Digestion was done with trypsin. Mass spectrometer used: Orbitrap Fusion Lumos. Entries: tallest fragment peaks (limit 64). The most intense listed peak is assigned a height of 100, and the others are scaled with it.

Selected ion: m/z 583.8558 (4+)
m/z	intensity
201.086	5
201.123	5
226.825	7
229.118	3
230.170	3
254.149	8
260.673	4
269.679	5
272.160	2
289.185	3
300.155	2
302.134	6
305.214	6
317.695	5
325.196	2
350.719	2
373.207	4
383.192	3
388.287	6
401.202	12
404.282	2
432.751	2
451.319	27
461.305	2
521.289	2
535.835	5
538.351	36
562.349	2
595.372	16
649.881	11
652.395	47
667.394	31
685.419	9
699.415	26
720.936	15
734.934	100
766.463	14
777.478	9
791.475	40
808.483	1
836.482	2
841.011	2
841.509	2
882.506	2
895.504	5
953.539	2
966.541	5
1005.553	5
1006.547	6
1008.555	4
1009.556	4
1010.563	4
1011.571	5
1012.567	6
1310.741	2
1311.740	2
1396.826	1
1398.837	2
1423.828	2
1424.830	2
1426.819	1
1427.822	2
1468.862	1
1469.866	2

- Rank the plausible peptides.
  ALK(tmtpro)EPARPMVAIVGGSK(tmtpro) [very strong, 99%]

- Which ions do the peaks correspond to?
  260.673 y2-H2O^2+, 269.679 y2^2+, 289.185 y3-H2O^2+, 305.214 intact tag, 317.695 y4-H2O^2+, 325.196 int. PAR, 451.319 y1, 535.835 b7^2+, 538.351 y2, 562.349 int. K(tmtpro)E, 595.372 y3, 649.881 b9^2+, 652.395 y4, 699.415 b10^2+, 734.934 b11^2+, 791.475 b12^2+, 841.011 b13^2+, 841.509 b13^2+ isotope, 1468.862 b11, 1469.866 b11 isotope

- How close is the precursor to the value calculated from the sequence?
  Calculated m/z: 583.8562; error: -0.7 ppm.